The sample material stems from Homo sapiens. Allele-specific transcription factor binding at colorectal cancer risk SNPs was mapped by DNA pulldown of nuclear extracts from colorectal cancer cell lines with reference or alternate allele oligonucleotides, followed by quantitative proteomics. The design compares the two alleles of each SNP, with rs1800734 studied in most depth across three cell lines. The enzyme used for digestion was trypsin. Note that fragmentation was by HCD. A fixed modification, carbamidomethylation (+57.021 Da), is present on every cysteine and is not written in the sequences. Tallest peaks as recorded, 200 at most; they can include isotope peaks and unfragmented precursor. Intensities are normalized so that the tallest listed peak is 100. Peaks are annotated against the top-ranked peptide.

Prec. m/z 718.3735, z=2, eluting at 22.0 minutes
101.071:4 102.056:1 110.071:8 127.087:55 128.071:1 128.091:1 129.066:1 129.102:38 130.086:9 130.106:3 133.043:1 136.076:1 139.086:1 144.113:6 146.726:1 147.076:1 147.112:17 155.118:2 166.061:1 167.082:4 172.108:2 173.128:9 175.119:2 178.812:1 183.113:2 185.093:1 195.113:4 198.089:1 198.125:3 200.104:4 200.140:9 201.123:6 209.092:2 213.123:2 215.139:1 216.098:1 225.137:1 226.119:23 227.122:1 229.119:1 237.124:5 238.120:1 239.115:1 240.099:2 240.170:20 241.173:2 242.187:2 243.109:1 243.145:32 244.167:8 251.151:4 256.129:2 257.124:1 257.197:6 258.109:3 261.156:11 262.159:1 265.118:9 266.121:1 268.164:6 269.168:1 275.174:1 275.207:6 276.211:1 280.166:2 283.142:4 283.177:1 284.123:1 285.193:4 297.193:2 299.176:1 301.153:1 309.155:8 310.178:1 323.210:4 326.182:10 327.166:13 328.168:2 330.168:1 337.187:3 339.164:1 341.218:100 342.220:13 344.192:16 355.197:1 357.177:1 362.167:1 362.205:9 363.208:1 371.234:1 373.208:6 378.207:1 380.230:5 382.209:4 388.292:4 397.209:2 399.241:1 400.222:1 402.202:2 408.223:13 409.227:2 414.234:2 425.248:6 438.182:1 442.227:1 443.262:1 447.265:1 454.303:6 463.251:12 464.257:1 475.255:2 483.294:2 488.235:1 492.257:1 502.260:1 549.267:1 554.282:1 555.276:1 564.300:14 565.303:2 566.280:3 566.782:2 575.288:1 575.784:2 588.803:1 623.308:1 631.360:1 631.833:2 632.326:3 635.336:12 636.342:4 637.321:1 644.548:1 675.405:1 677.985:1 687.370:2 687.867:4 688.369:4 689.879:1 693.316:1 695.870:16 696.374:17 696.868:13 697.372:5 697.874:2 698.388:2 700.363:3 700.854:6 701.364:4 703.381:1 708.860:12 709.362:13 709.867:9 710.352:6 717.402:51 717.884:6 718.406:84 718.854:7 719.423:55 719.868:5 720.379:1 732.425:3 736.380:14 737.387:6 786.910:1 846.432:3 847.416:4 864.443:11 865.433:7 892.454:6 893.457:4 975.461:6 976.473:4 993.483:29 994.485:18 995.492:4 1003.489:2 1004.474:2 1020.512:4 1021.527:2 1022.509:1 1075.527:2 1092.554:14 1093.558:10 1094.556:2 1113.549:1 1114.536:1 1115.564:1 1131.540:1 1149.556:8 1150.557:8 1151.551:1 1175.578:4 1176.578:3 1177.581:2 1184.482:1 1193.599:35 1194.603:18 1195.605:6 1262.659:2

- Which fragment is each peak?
  - y(1), 147.112
- y(2), 261.156
- y(3), 362.205
- y(4), 463.251
- y(5), 564.300
- y(6), 635.336
- y(7), 736.380
- y(8), 864.443
- y(9), 993.483
- y(10), 1092.554
- y(11), 1193.599
- b(2), 243.145
- b(3), 344.192
- b(4), 443.262
- b(6), 700.363
- y(1)-H2O, 129.102
- y(1)-NH3, 130.086
- y(8)-H2O, 846.432
- y(8)-NH3, 847.416
- y(10)-NH3, 1075.527
- b(2)-H2O, 225.137
- b(2)-NH3, 226.119
- b(3)-H2O, 326.182
- b(3)-NH3, 327.166
- b(4)-H2O, 425.248
- b(5)-NH3, 555.276
- precursor-H2O++, 709.362
- internal-QTA-H2O, 283.142
- internal-QTA, 301.153
- internal-TVE, 330.168
- internal-VEQ-H2O, 339.164
- internal-VEQ, 357.177
- internal-QTAT, 402.202
- Imm-Q, 101.071
- Imm-E, 102.056
- y(1)-H2O isotope, 130.106
- b(2)-NH3 isotope, 227.122
- y(2) isotope, 262.159
- b(3)-NH3 isotope, 328.168
- y(3) isotope, 363.208
- y(4) isotope, 464.257
- y(5) isotope, 565.303
- y(6) isotope, 636.342
- precursor-H2O++ isotope, 709.867
- y(7) isotope, 737.387
- y(9) isotope, 994.485
- y(9) 2nd isotope, 995.492
- y(10) isotope, 1093.558
- y(10) 2nd isotope, 1094.556
- y(11) isotope, 1194.603
- y(11) 2nd isotope, 1195.605

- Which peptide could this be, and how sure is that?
  [+43.0058]-AKTVEQTATTTNK, 99%

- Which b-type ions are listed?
  b2, b3, b4 and b6.

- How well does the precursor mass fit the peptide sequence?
  Calculated m/z: 718.3730; error: +0.7 ppm.

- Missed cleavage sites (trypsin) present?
  1, C-terminal to K2.

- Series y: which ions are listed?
  y1, y2, y3, y4, y5, y6, y7, y8, y9, y10 and y11.